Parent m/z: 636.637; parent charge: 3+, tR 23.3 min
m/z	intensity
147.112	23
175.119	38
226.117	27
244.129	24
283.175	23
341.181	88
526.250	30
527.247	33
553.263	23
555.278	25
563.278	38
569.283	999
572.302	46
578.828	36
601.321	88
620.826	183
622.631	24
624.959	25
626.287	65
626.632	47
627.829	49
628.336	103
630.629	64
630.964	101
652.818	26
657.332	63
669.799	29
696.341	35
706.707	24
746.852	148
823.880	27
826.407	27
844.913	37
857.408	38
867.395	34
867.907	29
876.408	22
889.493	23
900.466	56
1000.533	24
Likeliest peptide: SDGRTSSGFRAESPGPGSR
Match confidence: high
Competing matches: none
Chemical formula: C76H122N28O30
Calculated mass: 1906.8882 Da
Intensity explained: 62%
Cleavages seen: 9 of 18
From protein: E3 ubiquitin-protein ligase MYCBP2 (Mycbp2, Q7TPH6)
Species: Mus musculus
Neutral mass: 1906.889 Da
Residues whose order the peaks leave open: S1-D2, G3-T5, S7-R10, A11-E12, P14-G15, P16-G17
Peak identities:
147.112	23	unknown
175.119	38	y1+
226.117	27	unknown
244.129	24	unknown
283.175	23	unknown
341.181	88	unknown
526.250	30	b10++
527.247	33	unknown
553.263	23	y6-NH3+
555.278	25	unknown
563.278	38	unknown
569.283	999	y17+++
572.302	46	unknown
578.828	36	unknown
601.321	88	unknown
620.826	183	unknown
622.631	24	unknown
624.959	25	unknown
626.287	65	b12++
626.632	47	unknown
627.829	49	unknown
628.336	103	unknown
630.629	64	prec-H2O+++
630.964	101	prec-NH3+++
652.818	26	y13++
657.332	63	y7+
669.799	29	b13++
696.341	35	y14++
706.707	24	unknown
746.852	148	b15++
823.880	27	b17++
826.407	27	unknown
844.913	37	y17-NH3++
857.408	38	y9+
867.395	34	b18++
867.907	29	unknown
876.408	22	unknown
889.493	23	unknown
900.466	56	unknown
1000.533	24	unknown

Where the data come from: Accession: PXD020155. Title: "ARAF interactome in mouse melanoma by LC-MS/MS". Sample organism: Mus musculus. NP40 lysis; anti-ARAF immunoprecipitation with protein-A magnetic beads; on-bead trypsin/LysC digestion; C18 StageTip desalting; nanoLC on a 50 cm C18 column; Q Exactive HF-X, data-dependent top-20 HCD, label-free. The sample: strain: NRAS-mutated mouse melanoma cells; material: cultured melanoma cells; medium: HAM F-12 with 10% fetal bovine serum; extract: anti-ARAF immunoprecipitation, on-bead tryptic digest. Protein cleavage by trypsin. Measured on Q Exactive HF-X (HCD).